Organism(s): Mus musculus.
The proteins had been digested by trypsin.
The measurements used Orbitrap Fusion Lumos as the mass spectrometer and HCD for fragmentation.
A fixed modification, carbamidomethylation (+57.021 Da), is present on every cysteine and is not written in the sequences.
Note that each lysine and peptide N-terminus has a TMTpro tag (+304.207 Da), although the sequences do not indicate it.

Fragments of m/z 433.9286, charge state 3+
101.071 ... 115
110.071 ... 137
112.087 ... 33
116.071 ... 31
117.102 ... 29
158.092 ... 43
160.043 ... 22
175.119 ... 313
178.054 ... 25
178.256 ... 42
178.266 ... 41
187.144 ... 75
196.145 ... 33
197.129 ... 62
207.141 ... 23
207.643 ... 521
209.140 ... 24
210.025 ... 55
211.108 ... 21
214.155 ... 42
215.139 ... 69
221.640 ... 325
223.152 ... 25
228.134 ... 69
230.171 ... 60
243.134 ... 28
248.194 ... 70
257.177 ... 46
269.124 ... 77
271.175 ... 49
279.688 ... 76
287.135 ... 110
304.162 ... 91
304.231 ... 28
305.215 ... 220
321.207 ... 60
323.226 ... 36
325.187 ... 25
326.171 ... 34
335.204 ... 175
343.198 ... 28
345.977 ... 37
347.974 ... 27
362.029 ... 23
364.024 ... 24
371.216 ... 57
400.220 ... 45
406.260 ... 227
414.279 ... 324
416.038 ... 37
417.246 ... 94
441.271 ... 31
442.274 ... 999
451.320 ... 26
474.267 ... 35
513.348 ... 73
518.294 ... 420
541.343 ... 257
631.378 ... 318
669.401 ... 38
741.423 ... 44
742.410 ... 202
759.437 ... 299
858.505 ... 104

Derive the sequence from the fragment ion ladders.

Precursor m/z = 433.9286, charge = 3+, neutral mass = 1298.764 Da.

y series read C-terminus first; origin at water plus a proton (19.018):
y1 175.119: +156.101 = R
y2 304.162: +129.043 = E
y3 417.246: +113.084 = L/I
y4 518.294: +101.048 = T
y5 631.378: +113.084 = L/I
y6 759.437: +128.059 = Q
y7 858.505: +99.068 = V
From the final y ion to the whole peptide (MH+): 441.27 = H with the terminal +304.21

b series, read from the N-terminus, beginning at a proton (1.007):
b1 442.274: +441.267 = H with the terminal +304.21
b2 541.343: +99.069 = V
b3 669.401: +128.058 = Q

Peptide match HVQITIER; calc. mass 1298.763 Da. Caveat: nothing in these steps tells L from I.

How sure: 99%
Interpreted peaks: 442.274 = b1 | 518.294 = y4 | 221.640 = b1^2+ | 414.279 = a1 | 631.378 = y5 | 175.119 = y1 | 759.437 = y6 | 541.343 = b2 | 305.215 = tag ion | 742.410 = y6-NH3 | 335.204 = b3^2+ | 110.071 = imm. H | 101.071 = imm. Q | 287.135 = y2-NH3 | 858.505 = y7 | 417.246 = y3 | 304.162 = y2 | 187.144 = int(IT-CO) | 513.348 = a2 | 215.139 = int(IT) | 228.134 = int(VQ) | 197.129 = int(IT-H2O) | 371.216 = y6-H2O^2+ | 271.175 = b2^2+ | 400.220 = y3-NH3 | 741.423 = y6-H2O | 158.092 = y1-NH3 | 669.401 = b3 | 112.087 = imm. R-NH3 | 243.134 = int(IE) | 343.198 = int(QIT) | 325.187 = int(QIT-H2O)